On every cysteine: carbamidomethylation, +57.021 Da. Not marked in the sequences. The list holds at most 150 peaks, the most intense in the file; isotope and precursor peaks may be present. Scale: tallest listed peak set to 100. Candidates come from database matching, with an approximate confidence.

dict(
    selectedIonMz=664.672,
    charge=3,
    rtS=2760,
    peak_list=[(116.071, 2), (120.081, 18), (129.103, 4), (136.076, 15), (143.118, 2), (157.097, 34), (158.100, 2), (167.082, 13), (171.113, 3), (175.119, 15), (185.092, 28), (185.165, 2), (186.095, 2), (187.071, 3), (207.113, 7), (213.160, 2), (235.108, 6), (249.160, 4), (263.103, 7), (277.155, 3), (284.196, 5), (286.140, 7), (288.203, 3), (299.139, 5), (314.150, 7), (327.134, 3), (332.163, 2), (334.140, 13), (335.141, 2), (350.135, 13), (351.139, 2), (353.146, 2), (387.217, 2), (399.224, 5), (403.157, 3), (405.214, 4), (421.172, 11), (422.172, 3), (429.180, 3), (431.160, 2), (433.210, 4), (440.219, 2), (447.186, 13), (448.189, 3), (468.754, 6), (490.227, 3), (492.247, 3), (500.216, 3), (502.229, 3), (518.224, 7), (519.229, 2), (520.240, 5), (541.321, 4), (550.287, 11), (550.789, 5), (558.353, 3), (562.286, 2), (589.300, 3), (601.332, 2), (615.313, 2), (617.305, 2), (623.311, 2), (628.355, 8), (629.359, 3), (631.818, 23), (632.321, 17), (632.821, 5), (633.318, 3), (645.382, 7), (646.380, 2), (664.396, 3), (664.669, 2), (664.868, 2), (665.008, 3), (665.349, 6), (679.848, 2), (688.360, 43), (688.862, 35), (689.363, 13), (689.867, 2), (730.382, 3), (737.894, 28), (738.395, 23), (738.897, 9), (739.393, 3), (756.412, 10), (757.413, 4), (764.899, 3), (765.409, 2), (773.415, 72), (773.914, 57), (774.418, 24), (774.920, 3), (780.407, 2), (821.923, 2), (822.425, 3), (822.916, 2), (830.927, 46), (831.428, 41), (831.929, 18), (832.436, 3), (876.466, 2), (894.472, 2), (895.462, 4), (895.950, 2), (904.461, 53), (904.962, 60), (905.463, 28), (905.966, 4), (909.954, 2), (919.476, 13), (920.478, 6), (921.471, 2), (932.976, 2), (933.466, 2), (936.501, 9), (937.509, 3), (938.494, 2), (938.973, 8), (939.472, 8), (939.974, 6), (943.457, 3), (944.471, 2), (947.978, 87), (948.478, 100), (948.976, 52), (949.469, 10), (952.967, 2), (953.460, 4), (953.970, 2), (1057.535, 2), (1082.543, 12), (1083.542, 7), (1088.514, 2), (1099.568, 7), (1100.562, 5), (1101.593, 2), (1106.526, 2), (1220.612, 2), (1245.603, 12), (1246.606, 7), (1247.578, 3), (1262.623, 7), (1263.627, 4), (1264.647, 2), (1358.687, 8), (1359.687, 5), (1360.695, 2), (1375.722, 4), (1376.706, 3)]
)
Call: PSFDAVLYYYQSGGRLR
Conf.: 0.99
Alternatives: -
Modifications: none; Formula: C92H134N24O26; Neutral mass: 1990.994 Da; Order taken from the database: Y10-Q11, G13-R15
Ions assigned: [(175.12, "y1 +R"), (288.20, "y2 +L"), (558.35, "y5 +GGR"), (645.38, "y6 +S"), (936.50, "y8 +YQ"), (468.75, "y8++"), (1099.57, "y9 +Y"), (550.29, "y9++"), (1262.62, "y10 +Y"), (631.82, "y10++"), (1375.72, "y11 +L"), (688.36, "y11++"), (737.89, "y12++ +V"), (773.42, "y13++ +A"), (830.93, "y14++ +D"), (904.46, "y15++ +F"), (947.98, "y16++ +S"), (632.32, "y16+++"), (185.09, "b2 +PS"), (332.16, "b3 +F"), (447.19, "b4 +D"), (518.22, "b5 +A"), (730.38, "b7 +VL"), (541.32, "y5-NH3"), (628.36, "y6-NH3"), (756.41, "y7-NH3"), (919.48, "y8-NH3"), (1082.54, "y9-NH3"), (1245.60, "y10-NH3"), (623.31, "y10-NH3++"), (1358.69, "y11-NH3"), (679.85, "y11-NH3++"), (764.90, "y13-NH3++"), (821.92, "y14-H2O++"), (895.46, "y15-H2O++"), (895.95, "y15-NH3++"), (938.97, "y16-H2O++"), (167.08, "b2-H2O"), (314.15, "b3-H2O"), (429.18, "b4-H2O"), (500.22, "b5-H2O"), (157.10, "a2"), (490.23, "a5"), (664.67, "parent+++"), (143.12, "internal AV-CO"), (171.11, "internal AV"), (185.17, "internal VL-CO"), (187.07, "internal DA"), (207.11, "internal SF-CO"), (213.16, "internal VL"), (235.11, "internal SF"), (249.16, "internal LY-CO"), (263.10, "internal FD"), (277.16, "internal LY"), (284.20, "internal AVL"), (286.14, "internal DAV"), (299.14, "internal YY-CO"), (327.13, "internal YY"), (334.14, "internal FDA"), (350.14, "internal SFD"), (399.22, "internal DAVL"), (421.17, "internal SFDA"), (433.21, "internal FDAV"), (440.22, "internal LYY"), (120.08, "Imm-F"), (136.08, "Imm-Y"), (158.10, "a2 isotope"), (186.10, "b2 isotope"), (335.14, "internal FDA isotope"), (351.14, "internal SFD isotope"), (422.17, "internal SFDA isotope"), (448.19, "b4 isotope"), (519.23, "b5 isotope"), (550.79, "y9++ isotope"), (629.36, "y6-NH3 isotope"), (646.38, "y6 isotope"), (665.01, "parent+++ isotope"), (688.86, "y11++ isotope"), (689.36, "y11++ 2nd isotope"), (689.87, "y11++ 3rd isotope"), (738.40, "y12++ isotope"), (738.90, "y12++ 2nd isotope"), (739.39, "y12++ 3rd isotope"), (757.41, "y7-NH3 isotope"), (773.91, "y13++ isotope"), (774.42, "y13++ 2nd isotope"), (774.92, "y13++ 3rd isotope"), (822.43, "y14-H2O++ isotope"), (831.43, "y14++ isotope"), (831.93, "y14++ 2nd isotope"), (832.44, "y14++ 3rd isotope"), (904.96, "y15++ isotope"), (905.46, "y15++ 2nd isotope"), (905.97, "y15++ 3rd isotope"), (920.48, "y8-NH3 isotope"), (937.51, "y8 isotope"), (939.47, "y16-H2O++ isotope"), (939.97, "y16-H2O++ 2nd isotope"), (948.48, "y16++ isotope"), (948.98, "y16++ 2nd isotope"), (1083.54, "y9-NH3 isotope"), (1100.56, "y9 isotope"), (1246.61, "y10-NH3 isotope"), (1263.63, "y10 isotope"), (1359.69, "y11-NH3 isotope"), (1360.70, "y11-NH3 2nd isotope")]

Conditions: Experimental condition: run type: standard. Fragmentation was done with HCD. Origin: chemical peptide synthesis.